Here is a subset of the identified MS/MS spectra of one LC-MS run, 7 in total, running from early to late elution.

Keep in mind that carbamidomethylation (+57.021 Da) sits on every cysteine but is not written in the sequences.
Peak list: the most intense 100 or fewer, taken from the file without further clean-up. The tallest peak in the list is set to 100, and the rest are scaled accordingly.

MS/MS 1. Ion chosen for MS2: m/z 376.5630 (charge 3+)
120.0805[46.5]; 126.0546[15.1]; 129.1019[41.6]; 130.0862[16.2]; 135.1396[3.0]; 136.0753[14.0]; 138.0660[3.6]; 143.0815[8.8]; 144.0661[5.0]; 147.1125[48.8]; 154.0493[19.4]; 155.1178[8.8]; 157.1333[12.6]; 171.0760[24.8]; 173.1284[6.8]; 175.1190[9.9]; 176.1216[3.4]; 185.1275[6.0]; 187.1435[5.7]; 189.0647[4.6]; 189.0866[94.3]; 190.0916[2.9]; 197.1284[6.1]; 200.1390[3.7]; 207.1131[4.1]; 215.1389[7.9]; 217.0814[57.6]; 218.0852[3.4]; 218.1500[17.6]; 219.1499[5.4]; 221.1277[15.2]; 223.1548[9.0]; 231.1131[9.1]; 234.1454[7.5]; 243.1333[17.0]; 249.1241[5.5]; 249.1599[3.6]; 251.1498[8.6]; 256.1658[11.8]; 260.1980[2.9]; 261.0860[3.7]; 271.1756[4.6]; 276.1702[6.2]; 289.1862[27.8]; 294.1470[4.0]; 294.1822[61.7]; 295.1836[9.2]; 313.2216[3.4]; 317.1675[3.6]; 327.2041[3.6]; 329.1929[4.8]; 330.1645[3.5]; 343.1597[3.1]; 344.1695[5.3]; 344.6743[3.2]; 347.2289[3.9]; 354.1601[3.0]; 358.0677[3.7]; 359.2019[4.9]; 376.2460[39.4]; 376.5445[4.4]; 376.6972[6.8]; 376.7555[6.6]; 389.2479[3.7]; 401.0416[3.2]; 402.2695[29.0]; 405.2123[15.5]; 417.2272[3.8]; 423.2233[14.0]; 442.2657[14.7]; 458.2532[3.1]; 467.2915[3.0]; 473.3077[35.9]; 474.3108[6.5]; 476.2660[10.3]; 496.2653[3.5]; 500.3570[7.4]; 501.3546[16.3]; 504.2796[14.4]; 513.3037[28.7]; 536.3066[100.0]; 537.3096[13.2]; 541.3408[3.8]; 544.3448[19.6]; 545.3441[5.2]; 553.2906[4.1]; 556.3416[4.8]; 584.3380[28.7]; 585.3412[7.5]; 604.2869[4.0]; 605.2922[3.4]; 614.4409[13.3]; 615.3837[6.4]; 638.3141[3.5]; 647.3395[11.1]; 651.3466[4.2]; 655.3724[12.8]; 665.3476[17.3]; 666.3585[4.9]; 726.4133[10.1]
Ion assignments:
y1-H2O	129.1019
y1-NH3	130.0862
y1	147.1125
y2-H2O	200.1390
y2	218.1500
internal AAL	256.1658
y3-H2O	271.1756
y3	289.1862
internal AAAL	327.2041
internal EAAA	343.1597
y4	402.2695
b4	442.2657
y5	473.3077
y5 iso1	474.3108
b5	513.3037
y6	544.3448
y6 iso1	545.3441
a6	556.3416
b6	584.3380
b6 iso1	585.3412
y7	615.3837
b7	655.3724
b8	726.4133
Assignment: KLEAAAAALAAK [99%]

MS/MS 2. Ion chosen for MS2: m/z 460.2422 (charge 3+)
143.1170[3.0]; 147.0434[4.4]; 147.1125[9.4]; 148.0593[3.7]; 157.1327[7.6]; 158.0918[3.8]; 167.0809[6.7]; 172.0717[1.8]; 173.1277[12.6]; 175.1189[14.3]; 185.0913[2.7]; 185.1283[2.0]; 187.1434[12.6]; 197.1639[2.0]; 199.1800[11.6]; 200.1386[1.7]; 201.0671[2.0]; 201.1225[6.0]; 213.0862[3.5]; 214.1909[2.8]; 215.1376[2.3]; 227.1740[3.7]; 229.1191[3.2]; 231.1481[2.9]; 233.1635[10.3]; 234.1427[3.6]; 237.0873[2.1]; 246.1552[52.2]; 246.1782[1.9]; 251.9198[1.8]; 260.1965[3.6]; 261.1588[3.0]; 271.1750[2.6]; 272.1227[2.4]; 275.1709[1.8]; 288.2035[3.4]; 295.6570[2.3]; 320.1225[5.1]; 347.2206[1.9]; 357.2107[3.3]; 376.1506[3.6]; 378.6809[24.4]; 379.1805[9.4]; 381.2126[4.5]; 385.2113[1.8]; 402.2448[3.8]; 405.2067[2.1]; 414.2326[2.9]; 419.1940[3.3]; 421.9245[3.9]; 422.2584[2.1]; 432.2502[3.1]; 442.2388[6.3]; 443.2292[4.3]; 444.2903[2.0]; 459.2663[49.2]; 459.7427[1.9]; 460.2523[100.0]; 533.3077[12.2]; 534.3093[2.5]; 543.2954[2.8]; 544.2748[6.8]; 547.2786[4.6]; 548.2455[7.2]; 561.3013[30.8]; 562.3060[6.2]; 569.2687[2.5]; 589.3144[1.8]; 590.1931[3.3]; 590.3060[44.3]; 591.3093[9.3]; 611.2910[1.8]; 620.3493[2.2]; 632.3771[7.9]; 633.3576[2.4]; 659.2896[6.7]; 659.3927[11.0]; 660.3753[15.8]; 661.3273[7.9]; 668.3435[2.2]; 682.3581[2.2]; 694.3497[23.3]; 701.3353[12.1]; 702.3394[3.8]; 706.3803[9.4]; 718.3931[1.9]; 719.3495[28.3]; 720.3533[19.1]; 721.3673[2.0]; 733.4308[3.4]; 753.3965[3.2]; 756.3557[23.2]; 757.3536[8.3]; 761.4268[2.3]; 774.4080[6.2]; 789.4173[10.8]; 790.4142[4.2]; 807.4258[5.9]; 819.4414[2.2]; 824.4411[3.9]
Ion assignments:
y1-NH3	158.0918
y1	175.1189
a2	214.1909
y2-NH3	271.1750
y2	288.2035
y5++	295.6570
internal DGF	320.1225
b3	357.2107
y3	402.2448
b4	414.2326
internal DGFV	419.1940
y4-NH3	442.2388
a5	533.3077
a5 iso1	534.3093
b5-H2O	543.2954
b5-NH3	544.2748
b5	561.3013
b5 iso1	562.3060
y10++	569.2687
y5	590.3060
y5 iso1	591.3093
a6	632.3771
b6	660.3753
y6-H2O	701.3353
y6-H2O iso1	702.3394
y6	719.3495
y6 iso1	720.3533
b7	789.4173
b7 iso1	790.4142
Assignment: KIDGFVEMGNIR [99%]

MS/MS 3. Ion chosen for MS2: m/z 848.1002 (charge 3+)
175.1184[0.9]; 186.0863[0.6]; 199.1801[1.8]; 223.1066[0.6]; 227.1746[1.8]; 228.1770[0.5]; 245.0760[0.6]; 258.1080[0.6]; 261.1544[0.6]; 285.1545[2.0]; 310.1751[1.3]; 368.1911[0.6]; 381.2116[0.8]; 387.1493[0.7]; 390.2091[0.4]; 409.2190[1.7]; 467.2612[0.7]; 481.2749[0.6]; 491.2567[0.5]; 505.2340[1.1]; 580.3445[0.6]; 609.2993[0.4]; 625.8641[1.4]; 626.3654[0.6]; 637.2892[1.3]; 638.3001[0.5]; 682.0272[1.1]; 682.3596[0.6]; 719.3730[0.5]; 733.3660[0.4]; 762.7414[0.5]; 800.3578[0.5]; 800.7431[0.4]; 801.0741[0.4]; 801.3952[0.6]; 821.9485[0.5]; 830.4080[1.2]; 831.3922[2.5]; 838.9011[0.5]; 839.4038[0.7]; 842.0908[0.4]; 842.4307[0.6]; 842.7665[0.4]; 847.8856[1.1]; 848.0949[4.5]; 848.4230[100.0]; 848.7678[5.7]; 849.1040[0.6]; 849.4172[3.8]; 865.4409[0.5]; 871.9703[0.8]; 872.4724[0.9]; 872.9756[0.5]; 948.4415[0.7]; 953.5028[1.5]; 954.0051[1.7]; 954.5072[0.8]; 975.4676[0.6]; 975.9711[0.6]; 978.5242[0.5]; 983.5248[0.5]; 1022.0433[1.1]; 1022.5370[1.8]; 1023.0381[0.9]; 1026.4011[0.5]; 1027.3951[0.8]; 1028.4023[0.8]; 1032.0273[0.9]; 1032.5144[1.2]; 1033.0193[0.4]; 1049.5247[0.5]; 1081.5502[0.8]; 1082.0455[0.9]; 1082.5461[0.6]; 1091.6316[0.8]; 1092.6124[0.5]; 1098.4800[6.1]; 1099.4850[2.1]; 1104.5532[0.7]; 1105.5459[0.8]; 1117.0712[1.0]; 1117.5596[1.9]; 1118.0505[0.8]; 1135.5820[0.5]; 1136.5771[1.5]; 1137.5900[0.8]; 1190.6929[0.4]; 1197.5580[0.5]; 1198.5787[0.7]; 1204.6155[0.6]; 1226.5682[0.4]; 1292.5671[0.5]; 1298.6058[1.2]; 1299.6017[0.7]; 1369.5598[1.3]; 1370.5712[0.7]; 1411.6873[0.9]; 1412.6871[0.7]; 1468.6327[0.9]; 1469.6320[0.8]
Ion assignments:
b3	258.1080
y2	310.1751
y3	381.2116
b4	387.1493
a6	609.2993
y11++	625.8641
y11++ iso1	626.3654
b6	637.2892
b7	800.3578
y20+++	800.7431
y20+++ iso1	801.0741
parent-H2O+++	842.0908
parent-H2O+++ iso1	842.4307
parent-H2O+++ iso2	842.7665
parent+++	848.0949
y15++	871.9703
y15++ iso1	872.4724
y15++ iso2	872.9756
y16++	953.5028
y16++ iso1	954.0051
y16++ iso2	954.5072
b17++	975.4676
b17++ iso1	975.9711
y17++	1022.0433
y17++ iso1	1022.5370
y17++ iso2	1023.0381
b18++	1032.0273
b19++	1081.5502
b19++ iso1	1082.0455
b19++ iso2	1082.5461
b20++	1117.0712
b21++	1198.5787
b11	1292.5671
Assignment: AADELHYTYLDTFGRPVIVAYK [99%]

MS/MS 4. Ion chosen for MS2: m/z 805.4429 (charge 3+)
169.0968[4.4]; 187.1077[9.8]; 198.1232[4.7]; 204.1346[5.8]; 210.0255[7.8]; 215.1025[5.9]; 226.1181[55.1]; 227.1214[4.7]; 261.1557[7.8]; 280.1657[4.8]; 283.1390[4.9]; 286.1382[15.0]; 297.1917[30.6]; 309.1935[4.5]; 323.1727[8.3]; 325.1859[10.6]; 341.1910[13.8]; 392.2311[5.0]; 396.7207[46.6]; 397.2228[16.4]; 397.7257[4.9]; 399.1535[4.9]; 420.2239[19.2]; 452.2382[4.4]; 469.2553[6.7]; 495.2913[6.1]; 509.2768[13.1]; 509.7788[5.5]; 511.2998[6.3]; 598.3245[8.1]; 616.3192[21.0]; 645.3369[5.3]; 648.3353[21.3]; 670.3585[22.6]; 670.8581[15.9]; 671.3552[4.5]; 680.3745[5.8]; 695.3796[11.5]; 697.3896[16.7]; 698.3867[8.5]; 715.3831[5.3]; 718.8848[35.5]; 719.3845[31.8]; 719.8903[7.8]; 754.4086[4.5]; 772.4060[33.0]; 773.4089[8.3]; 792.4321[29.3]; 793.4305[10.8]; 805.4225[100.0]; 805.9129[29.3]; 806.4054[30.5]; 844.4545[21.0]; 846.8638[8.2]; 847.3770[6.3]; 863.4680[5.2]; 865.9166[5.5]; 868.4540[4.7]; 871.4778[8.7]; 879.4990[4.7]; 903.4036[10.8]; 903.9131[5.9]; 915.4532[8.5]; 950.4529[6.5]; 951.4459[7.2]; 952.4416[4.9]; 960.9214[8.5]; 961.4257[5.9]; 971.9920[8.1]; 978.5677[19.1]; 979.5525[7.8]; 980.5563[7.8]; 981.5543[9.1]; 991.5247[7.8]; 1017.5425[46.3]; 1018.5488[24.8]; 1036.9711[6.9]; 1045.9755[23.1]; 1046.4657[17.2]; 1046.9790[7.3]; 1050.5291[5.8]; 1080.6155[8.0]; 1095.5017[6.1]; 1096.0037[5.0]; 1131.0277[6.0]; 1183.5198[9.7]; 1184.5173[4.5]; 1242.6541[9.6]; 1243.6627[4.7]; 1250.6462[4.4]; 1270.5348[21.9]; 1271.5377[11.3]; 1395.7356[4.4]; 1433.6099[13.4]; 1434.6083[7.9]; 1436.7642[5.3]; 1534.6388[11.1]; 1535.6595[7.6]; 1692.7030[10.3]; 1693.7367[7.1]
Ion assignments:
internal PGA	226.1181
internal PGA iso1	227.1214
internal QPG	283.1390
b3	286.1382
internal PPQ	323.1727
internal QVP	325.1859
y8++	396.7207
y8++ iso1	397.2228
y8++ iso2	397.7257
internal PPPQ	420.2239
y10-NH3++	452.2382
y11++	509.2768
y11++ iso1	509.7788
y5	511.2998
b6	598.3245
y14++	670.3585
y14++ iso1	670.8581
y14++ iso2	671.3552
b7-NH3	680.3745
y7	695.3796
b7	697.3896
b7 iso1	698.3867
y15++	718.8848
y15++ iso1	719.3845
y15++ iso2	719.8903
y16++	754.4086
y8	792.4321
y8 iso1	793.4305
y9	863.4680
b10	978.5677
y11	1017.5425
y11 iso1	1018.5488
y13	1242.6541
y13 iso1	1243.6627
y15	1436.7642
Assignment: EGVLAQVPLAPPPQPGAPPSPAPAR [99%]

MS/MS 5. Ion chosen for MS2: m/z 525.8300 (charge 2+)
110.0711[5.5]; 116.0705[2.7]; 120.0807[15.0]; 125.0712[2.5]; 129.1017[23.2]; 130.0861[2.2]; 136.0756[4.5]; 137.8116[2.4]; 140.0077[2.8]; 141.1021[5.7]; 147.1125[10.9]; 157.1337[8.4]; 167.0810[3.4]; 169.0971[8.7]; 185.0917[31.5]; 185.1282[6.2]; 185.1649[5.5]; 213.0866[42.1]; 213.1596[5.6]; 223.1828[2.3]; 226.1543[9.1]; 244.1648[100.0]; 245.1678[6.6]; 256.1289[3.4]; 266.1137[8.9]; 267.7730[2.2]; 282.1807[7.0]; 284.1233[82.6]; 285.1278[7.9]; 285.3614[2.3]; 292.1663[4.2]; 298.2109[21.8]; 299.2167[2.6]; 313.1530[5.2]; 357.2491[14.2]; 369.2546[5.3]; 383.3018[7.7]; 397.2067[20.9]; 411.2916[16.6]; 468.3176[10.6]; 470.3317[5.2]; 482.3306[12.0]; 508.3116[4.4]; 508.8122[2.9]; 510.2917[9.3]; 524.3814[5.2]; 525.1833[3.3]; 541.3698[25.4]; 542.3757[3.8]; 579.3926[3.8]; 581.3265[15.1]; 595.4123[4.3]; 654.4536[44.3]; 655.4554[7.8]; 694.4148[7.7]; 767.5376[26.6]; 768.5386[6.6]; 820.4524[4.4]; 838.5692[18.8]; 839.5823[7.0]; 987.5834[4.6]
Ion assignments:
y1-H2O	129.1017
y1-NH3	130.0861
internal PA-CO	141.1021
y1	147.1125
internal AL-CO	157.1337
internal PA	169.0971
a2	185.0917
internal AL	185.1282
b2	213.0866
y2-H2O	226.1543
y2	244.1648
y2 iso1	245.1678
a3	256.1289
b3-H2O	266.1137
internal PAL	282.1807
b3	284.1233
b3 iso1	285.1278
internal ALL	298.2109
internal ALL iso1	299.2167
y3	357.2491
b4	397.2067
y9++	468.3176
y4	470.3317
b5	510.2917
y5	541.3698
y5 iso1	542.3757
b6	581.3265
y6	654.4536
y6 iso1	655.4554
b7	694.4148
y7	767.5376
y7 iso1	768.5386
y8	838.5692
Assignment: DPALLAIIPK [99%]

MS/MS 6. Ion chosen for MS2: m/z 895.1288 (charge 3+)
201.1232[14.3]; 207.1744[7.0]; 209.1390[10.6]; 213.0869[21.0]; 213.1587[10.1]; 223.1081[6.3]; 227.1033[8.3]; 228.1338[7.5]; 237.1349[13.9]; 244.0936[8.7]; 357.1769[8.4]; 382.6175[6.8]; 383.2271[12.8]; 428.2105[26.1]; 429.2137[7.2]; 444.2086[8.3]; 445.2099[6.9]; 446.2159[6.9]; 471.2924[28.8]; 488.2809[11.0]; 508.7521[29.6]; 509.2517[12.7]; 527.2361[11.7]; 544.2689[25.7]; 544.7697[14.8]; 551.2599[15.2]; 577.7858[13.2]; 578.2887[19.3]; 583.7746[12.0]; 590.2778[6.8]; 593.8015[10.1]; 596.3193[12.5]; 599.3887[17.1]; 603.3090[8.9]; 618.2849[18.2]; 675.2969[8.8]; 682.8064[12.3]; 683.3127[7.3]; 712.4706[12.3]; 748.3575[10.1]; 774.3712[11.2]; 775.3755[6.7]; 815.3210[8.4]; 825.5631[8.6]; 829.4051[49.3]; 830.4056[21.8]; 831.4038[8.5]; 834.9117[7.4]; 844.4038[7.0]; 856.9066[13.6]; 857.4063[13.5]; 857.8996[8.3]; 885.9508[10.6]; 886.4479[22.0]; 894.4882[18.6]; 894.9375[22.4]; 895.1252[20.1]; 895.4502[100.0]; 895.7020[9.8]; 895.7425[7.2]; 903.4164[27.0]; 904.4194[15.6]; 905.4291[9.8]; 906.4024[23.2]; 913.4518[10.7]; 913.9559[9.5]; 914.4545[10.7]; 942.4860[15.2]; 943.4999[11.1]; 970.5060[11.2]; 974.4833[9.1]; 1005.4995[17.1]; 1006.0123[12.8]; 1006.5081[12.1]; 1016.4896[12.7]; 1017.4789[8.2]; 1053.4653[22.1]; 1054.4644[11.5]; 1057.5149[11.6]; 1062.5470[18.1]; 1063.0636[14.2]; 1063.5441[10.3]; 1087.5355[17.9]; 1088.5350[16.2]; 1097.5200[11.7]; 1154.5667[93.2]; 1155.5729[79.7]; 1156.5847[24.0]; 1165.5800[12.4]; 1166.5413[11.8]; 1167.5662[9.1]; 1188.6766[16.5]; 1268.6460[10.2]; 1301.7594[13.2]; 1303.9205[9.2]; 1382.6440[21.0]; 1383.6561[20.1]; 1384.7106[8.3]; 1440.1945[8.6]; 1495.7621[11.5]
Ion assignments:
a2	209.1390
b2	237.1349
y4	471.2924
b9++	527.2361
b5	551.2599
b10++	583.7746
y5	599.3887
b11-H2O++	618.2849
b12-H2O++	682.8064
b12-H2O++ iso1	683.3127
y6	712.4706
b13++	748.3575
y7	825.5631
b8	906.4024
b9	1053.4653
b9 iso1	1054.4644
b10	1166.5413
y10	1188.6766
y11	1301.7594
b12	1382.6440
b12 iso1	1383.6561
Assignment: HVQDAPEEFISELAEYLIKPLNK [90%]

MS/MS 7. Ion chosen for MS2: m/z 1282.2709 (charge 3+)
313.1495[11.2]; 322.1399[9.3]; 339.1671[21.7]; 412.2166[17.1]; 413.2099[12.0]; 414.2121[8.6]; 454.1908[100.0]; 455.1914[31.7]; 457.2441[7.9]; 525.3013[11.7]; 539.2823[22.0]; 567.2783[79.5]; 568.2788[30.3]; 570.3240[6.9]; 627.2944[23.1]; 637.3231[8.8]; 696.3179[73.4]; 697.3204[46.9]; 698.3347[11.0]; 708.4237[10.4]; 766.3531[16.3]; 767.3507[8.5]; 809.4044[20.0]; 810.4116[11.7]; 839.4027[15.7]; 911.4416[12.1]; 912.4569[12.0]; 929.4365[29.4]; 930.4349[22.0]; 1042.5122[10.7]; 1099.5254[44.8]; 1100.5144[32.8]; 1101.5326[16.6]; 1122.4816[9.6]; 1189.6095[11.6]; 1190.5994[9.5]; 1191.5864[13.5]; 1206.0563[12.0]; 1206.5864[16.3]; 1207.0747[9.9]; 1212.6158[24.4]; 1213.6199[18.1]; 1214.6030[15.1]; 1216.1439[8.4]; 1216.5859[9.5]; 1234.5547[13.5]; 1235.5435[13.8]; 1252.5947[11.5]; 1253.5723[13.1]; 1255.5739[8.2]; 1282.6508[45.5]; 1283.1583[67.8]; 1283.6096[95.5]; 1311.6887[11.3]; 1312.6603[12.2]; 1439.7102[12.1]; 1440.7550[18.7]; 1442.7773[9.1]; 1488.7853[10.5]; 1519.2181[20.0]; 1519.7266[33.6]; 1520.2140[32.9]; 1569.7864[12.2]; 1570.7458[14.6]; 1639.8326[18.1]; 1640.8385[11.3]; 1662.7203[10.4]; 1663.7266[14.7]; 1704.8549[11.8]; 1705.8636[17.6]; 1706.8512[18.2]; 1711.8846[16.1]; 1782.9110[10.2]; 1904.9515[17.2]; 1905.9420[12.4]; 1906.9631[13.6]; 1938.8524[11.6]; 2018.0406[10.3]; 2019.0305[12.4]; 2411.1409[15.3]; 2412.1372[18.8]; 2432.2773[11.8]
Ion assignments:
b3-NH3	322.1399
b3	339.1671
b4	454.1908
b4 iso1	455.1914
a5	539.2823
b5	567.2783
b5 iso1	568.2788
y5	637.3231
b6	696.3179
b6 iso1	697.3204
y6	766.3531
y6 iso1	767.3507
b7	809.4044
b7 iso1	810.4116
y7	929.4365
y7 iso1	930.4349
y8	1042.5122
y9	1099.5254
y10	1212.6158
y10 iso1	1213.6199
y11	1311.6887
y15	1639.8326
y15 iso1	1640.8385
Assignment: (-17.03)-QVQDLELPSVEVDPCGDAQAAAEGAVLGLYEFDDLK [90%]

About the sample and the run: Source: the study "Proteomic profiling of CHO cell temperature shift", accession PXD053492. The sample under study is from Cricetulus griseus. Sample details: strain: CHO-K1 (monoclonal antibody producing); material: cells; medium: SFM-II; treatment: temperature shift to 31 °C. For digestion, trypsin was used. The instrument in this experiment was Orbitrap Eclipse; ions were fragmented by HCD.